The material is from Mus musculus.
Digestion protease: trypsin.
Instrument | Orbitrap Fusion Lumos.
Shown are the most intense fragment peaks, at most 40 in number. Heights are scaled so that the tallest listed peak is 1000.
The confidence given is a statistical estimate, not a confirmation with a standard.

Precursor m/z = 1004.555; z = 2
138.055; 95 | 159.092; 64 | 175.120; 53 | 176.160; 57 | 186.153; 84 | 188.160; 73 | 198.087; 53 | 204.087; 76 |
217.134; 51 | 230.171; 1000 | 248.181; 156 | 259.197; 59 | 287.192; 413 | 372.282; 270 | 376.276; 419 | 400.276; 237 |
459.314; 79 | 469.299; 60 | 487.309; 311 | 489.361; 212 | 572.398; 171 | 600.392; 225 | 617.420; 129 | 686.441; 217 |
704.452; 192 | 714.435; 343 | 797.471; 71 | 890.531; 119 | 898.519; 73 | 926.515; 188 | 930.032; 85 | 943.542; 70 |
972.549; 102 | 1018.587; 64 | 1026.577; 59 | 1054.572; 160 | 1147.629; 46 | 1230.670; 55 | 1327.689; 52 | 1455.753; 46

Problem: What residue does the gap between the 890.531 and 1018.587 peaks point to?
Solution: The residue mass of glutamine (Q) is 128.059, which matches the gap of 128.056.

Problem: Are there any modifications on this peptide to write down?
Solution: Yes, it is modified: a TMT 6/10/11-plex tag on the N-terminus, oxidation on M6 and a TMT 6/10/11-plex tag on K13.

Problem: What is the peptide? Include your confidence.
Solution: (tmt)-GISLNM(ox)EQWSQLK(tmt)
Confidence: 0.99

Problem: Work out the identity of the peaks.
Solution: 230.171 [intact tag]; 376.276 [y1]; 287.192 [b1]; 714.435 [b5]; 487.309 [b3]; 372.282 [a2]; 400.276 [b2]; 600.392 [b4]; 686.441 [y4-H2O]; 489.361 [y2]; 704.452 [y4]; 926.515 [b7-CH4SO]; 572.398 [a4]; 1054.572 [b8-CH4SO]; 617.420 [y3]; 890.531 [y5]; 972.549 [parent-CH4SO++]; 459.314 [a3]; 797.471 [b6-CH4SO]; 1018.587 [y6]; 159.092 [W immonium]; 469.299 [b3-H2O]; 259.197 [a1]; 1230.670 [y8-CH4SO]; 1327.689 [b10-CH4SO]; 1455.753 [b11-CH4SO]; 1147.629 [y7]

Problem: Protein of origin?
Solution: Activated RNA polymerase II transcriptional coactivator p15 (Sub1, P11031), residues 102 to 114.